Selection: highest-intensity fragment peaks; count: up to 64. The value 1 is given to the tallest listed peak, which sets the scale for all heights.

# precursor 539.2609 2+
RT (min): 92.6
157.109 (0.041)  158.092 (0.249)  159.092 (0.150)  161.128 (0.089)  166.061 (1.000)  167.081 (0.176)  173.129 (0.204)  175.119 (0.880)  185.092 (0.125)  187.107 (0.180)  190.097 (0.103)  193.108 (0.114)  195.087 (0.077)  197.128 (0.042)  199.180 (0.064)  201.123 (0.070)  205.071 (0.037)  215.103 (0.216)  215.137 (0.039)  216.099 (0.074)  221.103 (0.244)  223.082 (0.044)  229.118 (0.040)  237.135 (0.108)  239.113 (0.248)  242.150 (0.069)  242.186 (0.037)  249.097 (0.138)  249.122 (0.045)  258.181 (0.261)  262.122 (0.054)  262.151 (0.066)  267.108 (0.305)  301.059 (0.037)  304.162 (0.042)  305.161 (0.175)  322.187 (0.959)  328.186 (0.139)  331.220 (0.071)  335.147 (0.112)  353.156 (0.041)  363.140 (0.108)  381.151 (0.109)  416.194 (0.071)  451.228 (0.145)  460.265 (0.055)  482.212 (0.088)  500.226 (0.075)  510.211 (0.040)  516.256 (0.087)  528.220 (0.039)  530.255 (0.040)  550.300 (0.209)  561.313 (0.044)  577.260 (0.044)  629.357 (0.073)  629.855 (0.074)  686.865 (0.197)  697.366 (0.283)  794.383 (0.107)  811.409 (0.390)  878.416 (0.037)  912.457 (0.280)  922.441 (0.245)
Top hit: (+27.99)-HTNFVEFR
Confidence: probable, 90%
PTMs: formylation on the N-terminus
Theoretical neutral mass: 1076.5039 Da
Precursor mass error: +3.1 ppm
Explained intensity: 60%
Protein match: AP-2 complex subunit sigma (Ap2s1, P62743)
Protein's organism: Mus musculus
Measured neutral mass: 1076.507 Da
Residues the ladder does not order: none
Peak labels:
157.109 (0.041)[y1-H2O]  158.092 (0.249)[y1-NH3]  159.092 (0.150)[?]  161.128 (0.089)[?]  166.061 (1.000)[b1]  167.081 (0.176)[?]  173.129 (0.204)[?]  175.119 (0.880)[y1]  185.092 (0.125)[?]  187.107 (0.180)[?]  190.097 (0.103)[?]  193.108 (0.114)[?]  195.087 (0.077)[?]  197.128 (0.042)[?]  199.180 (0.064)[?]  201.123 (0.070)[internal-VE-CO]  205.071 (0.037)[?]  215.103 (0.216)[?]  215.137 (0.039)[?]  216.099 (0.074)[internal-TN]  221.103 (0.244)[?]  223.082 (0.044)[?]  229.118 (0.040)[internal-VE]  237.135 (0.108)[?]  239.113 (0.248)[a2]  242.150 (0.069)[?]  242.186 (0.037)[?]  249.097 (0.138)[b2-H2O]  249.122 (0.045)[?]  258.181 (0.261)[?]  262.122 (0.054)[?]  262.151 (0.066)[?]  267.108 (0.305)[b2]  301.059 (0.037)[?]  304.162 (0.042)[?]  305.161 (0.175)[y2-NH3]  322.187 (0.959)[y2]  328.186 (0.139)[?]  331.220 (0.071)[?]  335.147 (0.112)[?]  353.156 (0.041)[a3]  363.140 (0.108)[b3-H2O]  381.151 (0.109)[b3]  416.194 (0.071)[?]  451.228 (0.145)[y3]  460.265 (0.055)[?]  482.212 (0.088)[?]  500.226 (0.075)[a4]  510.211 (0.040)[b4-H2O]  516.256 (0.087)[?]  528.220 (0.039)[b4]  530.255 (0.040)[precursor-H2O^2]  550.300 (0.209)[y4]  561.313 (0.044)[?]  577.260 (0.044)[?]  629.357 (0.073)[?]  629.855 (0.074)[?]  686.865 (0.197)[?]  697.366 (0.283)[y5]  794.383 (0.107)[y6-NH3]  811.409 (0.390)[y6]  878.416 (0.037)[?]  912.457 (0.280)[y7]  922.441 (0.245)[?]

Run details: This sample is of Mus musculus origin. The digesting enzyme was trypsin. Fragmentation by HCD; spectra measured on Q Exactive.